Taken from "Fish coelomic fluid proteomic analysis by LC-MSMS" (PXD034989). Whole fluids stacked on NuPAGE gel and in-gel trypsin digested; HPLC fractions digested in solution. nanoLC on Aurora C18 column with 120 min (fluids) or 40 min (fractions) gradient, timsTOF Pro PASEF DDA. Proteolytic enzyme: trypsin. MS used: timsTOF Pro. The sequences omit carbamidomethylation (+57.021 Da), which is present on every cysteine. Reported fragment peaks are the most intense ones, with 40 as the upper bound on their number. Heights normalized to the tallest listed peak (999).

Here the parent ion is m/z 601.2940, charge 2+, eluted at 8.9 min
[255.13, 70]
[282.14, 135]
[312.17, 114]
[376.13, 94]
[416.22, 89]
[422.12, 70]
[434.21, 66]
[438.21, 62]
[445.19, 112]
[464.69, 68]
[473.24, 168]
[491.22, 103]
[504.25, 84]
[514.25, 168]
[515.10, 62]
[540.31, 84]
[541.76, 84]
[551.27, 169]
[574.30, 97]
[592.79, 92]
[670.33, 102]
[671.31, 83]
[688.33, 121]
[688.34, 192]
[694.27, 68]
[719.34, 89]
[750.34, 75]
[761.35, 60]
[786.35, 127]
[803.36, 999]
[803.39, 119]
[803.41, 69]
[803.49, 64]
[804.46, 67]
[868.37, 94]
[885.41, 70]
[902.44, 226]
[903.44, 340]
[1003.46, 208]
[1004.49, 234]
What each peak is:
282.14 b3-H2O+
312.17 y3-NH3+
416.22 y4+
473.24 y5+
514.25 b5+
541.76 y11-H2O++
574.30 y6+
592.79 precursor-NH3++
670.33 y7-H2O+
671.31 y7-NH3+
688.34 y7+
786.35 y8-NH3+
803.36 y8+
885.41 y9-NH3+
902.44 y9+
1003.46 y10+
Rank 1: TPTVDNTGSGPR, probability 99%
PTMs: none; Elemental formula: C48H80N16O20; Calculated monoisotopic mass: 1200.5735 Da; Intensity explained: 55%; Cleavages seen: 7 of 11; Neutral mass: 1200.573 Da; Order not shown by the fragments: T1-P2, S9-R12